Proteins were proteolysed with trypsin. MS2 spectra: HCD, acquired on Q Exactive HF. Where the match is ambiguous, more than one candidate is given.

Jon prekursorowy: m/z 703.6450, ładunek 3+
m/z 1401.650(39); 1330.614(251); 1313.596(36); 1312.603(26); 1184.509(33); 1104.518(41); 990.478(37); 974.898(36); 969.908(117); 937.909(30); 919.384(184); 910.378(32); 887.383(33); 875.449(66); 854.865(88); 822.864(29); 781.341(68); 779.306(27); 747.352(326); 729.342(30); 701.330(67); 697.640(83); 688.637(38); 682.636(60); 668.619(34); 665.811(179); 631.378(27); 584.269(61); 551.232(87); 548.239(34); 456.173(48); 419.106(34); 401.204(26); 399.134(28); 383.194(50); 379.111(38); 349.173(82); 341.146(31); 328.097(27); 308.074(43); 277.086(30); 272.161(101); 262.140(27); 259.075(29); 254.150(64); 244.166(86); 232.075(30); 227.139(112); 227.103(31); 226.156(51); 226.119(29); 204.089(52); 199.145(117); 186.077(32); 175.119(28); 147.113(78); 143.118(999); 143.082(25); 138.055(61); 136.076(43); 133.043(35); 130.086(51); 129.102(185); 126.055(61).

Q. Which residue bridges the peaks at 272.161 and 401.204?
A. The gap comes to 129.043. The residue that fits is glutamate (E), residue mass 129.043.

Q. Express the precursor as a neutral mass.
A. By the relation M = (m/z − 1.00728) × 3, M is 2107.913 Da.

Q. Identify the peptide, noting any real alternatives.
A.
  [+57.0215]-LTEM[+15.9949]C[+57.0215]APENDKPVSDSDK, probability 85%

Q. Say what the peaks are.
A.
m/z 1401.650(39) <y13>; 1330.614(251) <y12>; 1313.596(36) <y12-NH3>; 1312.603(26) <y12-H2O>; 1184.509(33) <unassigned>; 1104.518(41) <y10>; 990.478(37) <y9>; 974.898(36) <unassigned>; 969.908(117) <y17(2+)>; 937.909(30) <y17-CH4SO(2+)>; 919.384(184) <y16(2+)>; 910.378(32) <y16-H2O(2+)>; 887.383(33) <y16-CH4SO(2+)>; 875.449(66) <y8>; 854.865(88) <y15(2+)>; 822.864(29) <y15-CH4SO(2+)>; 781.341(68) <y14(2+)>; 779.306(27) <b6>; 747.352(326) <y7>; 729.342(30) <y7-H2O>; 701.330(67) <y13(2+)>; 697.640(83) <precursor-H2O(3+)>; 688.637(38) <unassigned>; 682.636(60) <unassigned>; 668.619(34) <unassigned>; 665.811(179) <y12(2+)>; 631.378(27) <unassigned>; 584.269(61) <internal PENDK>; 551.232(87) <y5>; 548.239(34) <b4>; 456.173(48) <internal PEND>; 419.106(34) <unassigned>; 401.204(26) <b3>; 399.134(28) <unassigned>; 383.194(50) <b3-H2O>; 379.111(38) <internal M[+15.9949]C[+57.0215]A>; 349.173(82) <y3>; 341.146(31) <internal PEN>; 328.097(27) <unassigned>; 308.074(43) <internal M[+15.9949]C[+57.0215]>; 277.086(30) <internal EM[+15.9949]>; 272.161(101) <b2>; 262.140(27) <y2>; 259.075(29) <internal EM[+15.9949]-H2O>; 254.150(64) <b2-H2O>; 244.166(86) <a2>; 232.075(30) <internal C[+57.0215]A>; 227.139(112) <unassigned>; 227.103(31) <internal PE>; 226.156(51) <internal KP>; 226.119(29) <unassigned>; 204.089(52) <unassigned>; 199.145(117) <unassigned>; 186.077(32) <unassigned>; 175.119(28) <unassigned>; 147.113(78) <y1>; 143.118(999) <a1>; 143.082(25) <unassigned>; 138.055(61) <unassigned>; 136.076(43) <unassigned>; 133.043(35) <imm. C(cam)>; 130.086(51) <y1-NH3>; 129.102(185) <y1-H2O>; 126.055(61) <unassigned>.